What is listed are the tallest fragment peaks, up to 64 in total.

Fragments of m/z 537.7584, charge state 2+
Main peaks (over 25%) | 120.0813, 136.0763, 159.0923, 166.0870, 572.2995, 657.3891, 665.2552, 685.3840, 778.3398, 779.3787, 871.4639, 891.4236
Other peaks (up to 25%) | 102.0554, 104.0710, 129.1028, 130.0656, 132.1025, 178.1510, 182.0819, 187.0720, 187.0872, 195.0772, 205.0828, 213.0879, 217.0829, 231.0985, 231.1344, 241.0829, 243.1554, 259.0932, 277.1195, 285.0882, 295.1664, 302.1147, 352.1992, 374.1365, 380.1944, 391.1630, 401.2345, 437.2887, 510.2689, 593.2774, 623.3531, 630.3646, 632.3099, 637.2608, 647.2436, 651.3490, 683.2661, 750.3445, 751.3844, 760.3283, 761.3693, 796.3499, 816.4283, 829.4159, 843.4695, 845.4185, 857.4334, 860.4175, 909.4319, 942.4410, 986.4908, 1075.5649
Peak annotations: y1 at 166.0870, y5 at 630.3646, y7 at 816.4283, b2 at 259.0932, b6 at 683.2661, b7 at 796.3499, b8 at 909.4319, b2-H2O at 241.0829, b6-H2O at 665.2552, b7-H2O at 778.3398, b8-H2O at 891.4236, a1 at 102.0554, a2 at 231.0985, internal THL at 352.1992, F immonium at 120.0813
ID: EEGETHLIF [99%]
Modified residues: none
Elemental formula: C48H71N11O17
Theoretical neutral mass: 1073.5029 Da
Share of listed intensity explained: 29%
Bond coverage: 5 of 8
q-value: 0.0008
Protein's organism: Homo sapiens
Observed mass: 1073.502 Da

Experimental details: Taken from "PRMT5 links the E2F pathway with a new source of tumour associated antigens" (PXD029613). The sample was sourced from Homo sapiens. Conditions of this sample: strain: HCT116; material: colon cancer cells. The peptides under study were measured in the absence of a protease digestion step. The measurements were made on Orbitrap Fusion Lumos.